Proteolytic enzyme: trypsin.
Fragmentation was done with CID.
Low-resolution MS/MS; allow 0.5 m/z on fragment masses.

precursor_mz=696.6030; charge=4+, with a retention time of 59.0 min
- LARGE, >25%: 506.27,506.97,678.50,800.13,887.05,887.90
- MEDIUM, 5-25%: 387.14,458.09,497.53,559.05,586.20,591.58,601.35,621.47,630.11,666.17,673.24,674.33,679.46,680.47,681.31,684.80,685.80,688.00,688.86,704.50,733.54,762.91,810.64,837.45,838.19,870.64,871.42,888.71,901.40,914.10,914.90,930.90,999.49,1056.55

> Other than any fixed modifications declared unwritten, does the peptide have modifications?
The answer is no.

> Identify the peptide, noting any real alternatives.
GRDFYIAGESYGGHYVPQLSQAIVR [confident, 99%]

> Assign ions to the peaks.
{"b16^2": 887.05, "y9^2": 506.27, "b15^2 or b23^3": 837.45, "y6": 673.24, "b16^3": 591.58, "y4 or b4-H2O": 458.09, "b24^3": 870.64, "y3": 387.14, "b18^2": 999.49, "b11^2": 630.11, "y5": 586.20, "y14^2": 762.91, "b19^3": 704.50}